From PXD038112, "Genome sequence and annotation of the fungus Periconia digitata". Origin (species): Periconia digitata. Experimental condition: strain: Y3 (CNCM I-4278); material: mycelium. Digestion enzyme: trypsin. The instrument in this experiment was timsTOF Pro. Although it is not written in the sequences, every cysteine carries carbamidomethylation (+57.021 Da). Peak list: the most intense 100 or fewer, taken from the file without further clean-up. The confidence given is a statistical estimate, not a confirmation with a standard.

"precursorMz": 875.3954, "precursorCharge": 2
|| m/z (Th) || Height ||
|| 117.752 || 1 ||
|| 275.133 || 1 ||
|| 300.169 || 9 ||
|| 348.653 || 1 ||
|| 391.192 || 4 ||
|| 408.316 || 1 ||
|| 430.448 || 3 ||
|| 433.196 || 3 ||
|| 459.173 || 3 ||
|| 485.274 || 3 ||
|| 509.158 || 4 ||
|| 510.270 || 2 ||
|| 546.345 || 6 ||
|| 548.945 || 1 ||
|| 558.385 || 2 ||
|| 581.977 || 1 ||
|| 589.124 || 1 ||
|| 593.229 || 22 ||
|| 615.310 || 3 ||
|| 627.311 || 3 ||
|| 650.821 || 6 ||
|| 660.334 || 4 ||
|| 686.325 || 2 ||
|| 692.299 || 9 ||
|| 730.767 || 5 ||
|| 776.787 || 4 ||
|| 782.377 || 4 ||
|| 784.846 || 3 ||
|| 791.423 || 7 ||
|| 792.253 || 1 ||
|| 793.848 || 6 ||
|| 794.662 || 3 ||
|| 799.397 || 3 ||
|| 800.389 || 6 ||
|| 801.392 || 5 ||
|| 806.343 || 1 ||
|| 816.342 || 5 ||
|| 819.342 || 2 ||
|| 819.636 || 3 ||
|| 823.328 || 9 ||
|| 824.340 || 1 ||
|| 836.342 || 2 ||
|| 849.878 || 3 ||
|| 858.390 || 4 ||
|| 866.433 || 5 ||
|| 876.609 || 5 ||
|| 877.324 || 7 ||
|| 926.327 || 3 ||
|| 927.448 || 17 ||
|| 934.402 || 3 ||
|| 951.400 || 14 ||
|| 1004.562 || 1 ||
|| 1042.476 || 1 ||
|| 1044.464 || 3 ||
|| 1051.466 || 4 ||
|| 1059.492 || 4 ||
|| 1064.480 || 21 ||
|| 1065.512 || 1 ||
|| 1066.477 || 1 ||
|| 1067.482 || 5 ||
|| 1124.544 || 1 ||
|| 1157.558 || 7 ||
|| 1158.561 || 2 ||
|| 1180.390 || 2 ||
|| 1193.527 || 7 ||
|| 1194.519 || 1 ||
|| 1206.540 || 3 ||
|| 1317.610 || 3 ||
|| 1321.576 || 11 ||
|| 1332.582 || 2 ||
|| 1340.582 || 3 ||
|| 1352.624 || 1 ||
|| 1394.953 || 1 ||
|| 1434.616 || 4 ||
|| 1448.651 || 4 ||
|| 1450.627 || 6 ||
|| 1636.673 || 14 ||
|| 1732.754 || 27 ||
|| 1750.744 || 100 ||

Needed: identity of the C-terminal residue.
Arginine [R].

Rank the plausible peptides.
#1 IWEQELQMVCEER [very strong, 99%]

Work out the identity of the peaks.
300.169 b2; 433.196 y3; 593.229 y4; 686.325 b5; 692.299 y5; 782.377 b6-NH3; 799.397 b6; 823.328 y6; 927.448 b7; 951.400 y7; 1064.480 y8; 1157.558 b9; 1158.561 b9 iso1; 1193.527 y9; 1317.610 b10; 1321.576 y10; 1450.627 y11; 1636.673 y12

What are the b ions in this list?
b2, b5, b6, b7, b9 and b10.